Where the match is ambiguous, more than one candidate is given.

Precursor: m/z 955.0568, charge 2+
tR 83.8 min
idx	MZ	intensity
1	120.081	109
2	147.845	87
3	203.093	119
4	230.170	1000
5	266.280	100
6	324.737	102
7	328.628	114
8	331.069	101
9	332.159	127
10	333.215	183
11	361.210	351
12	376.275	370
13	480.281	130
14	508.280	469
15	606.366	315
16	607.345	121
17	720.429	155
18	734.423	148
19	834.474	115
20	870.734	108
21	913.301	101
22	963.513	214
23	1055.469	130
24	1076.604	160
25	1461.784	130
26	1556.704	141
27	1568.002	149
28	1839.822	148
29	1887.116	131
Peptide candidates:
1. [TMT6plex]-MFVLNELVQTEK[TMT6plex] (confidence 90%)
Mods: a TMT 6/10/11-plex tag on the N-terminus and a TMT 6/10/11-plex tag on K12; Elemental formula: C81[13C]8H147N17[15N]2O24S; Monoisotopic mass: 1908.0796 Da; Precursor error: +10.2 ppm; Intensity explained: 68%; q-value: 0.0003
Ion assignments: 120.081 -> imm F; 230.170 -> whole tag; 333.215 -> a1; 361.210 -> b1; 376.275 -> y1; 480.281 -> a2; 508.280 -> b2; 606.366 -> y3; 607.345 -> b3; 720.429 -> b4; 734.423 -> y4; 834.474 -> b5; 963.513 -> b6; 1076.604 -> b7

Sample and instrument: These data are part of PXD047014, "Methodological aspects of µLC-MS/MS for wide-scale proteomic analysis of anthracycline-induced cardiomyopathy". Taxonomy: Oryctolagus cuniculus. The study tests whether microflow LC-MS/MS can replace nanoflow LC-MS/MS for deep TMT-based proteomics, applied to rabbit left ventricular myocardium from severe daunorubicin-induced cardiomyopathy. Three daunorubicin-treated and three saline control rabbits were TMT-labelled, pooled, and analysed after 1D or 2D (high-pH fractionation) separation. Sample details: strain: New Zealand White; material: left ventricular myocardium; tmt channels: daunorubicin-treated and saline control, 3 animals each. Proteins were subjected to digestion with trypsin. Fragmentation was carried out by HCD, with Q Exactive as the instrument.